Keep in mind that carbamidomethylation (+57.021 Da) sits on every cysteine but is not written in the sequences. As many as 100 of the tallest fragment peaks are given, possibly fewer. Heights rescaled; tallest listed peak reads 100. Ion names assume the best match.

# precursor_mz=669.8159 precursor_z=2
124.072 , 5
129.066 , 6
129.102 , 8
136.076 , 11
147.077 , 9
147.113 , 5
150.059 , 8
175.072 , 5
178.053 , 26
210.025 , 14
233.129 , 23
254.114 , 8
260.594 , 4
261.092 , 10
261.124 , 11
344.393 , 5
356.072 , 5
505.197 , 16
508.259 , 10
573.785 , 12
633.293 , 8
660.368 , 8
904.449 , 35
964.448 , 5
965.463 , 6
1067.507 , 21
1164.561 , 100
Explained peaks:
y1+: 150.059
y4+: 505.197
y5+: 633.293
y8+: 904.449
y9+: 1067.507
y10+: 1164.561
b2+: 175.072
y2-H2O+: 261.092
y10-H2O++: 573.785
b3-H2O+: 254.114
a2+: 147.077
internal PY-CO: 233.129
internal PY: 261.124
internal PYGTLK: 660.368
immonium Y: 136.076
Ranked matches:
1. SSPYGTLKPEEM - 99%
Mods: none
Molecular formula: C58H91N13O21S
Calculated monoisotopic mass: 1337.6173 Da
Cleavages seen: 6 of 11
Protein match: Protein PRRC2B (PRRC2B, Q5JSZ5)
Residues: 1690-1701
Residues whose order the peaks leave open: G5-L7, P9-E11

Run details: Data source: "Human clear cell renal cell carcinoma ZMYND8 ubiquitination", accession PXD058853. The specimen is from Homo sapiens. Recorded for this sample: strain: HEK293T; material: cell lysate immunoprecipitate; genotype: overexpression of tagged ZMYND8, ubiquitin and SPOP. Protease used: trypsin. MS instrument: LTQ Orbitrap Elite. The peak lists were processed by MaxQuant, which moves fragments of known charge to their 1+ m/z.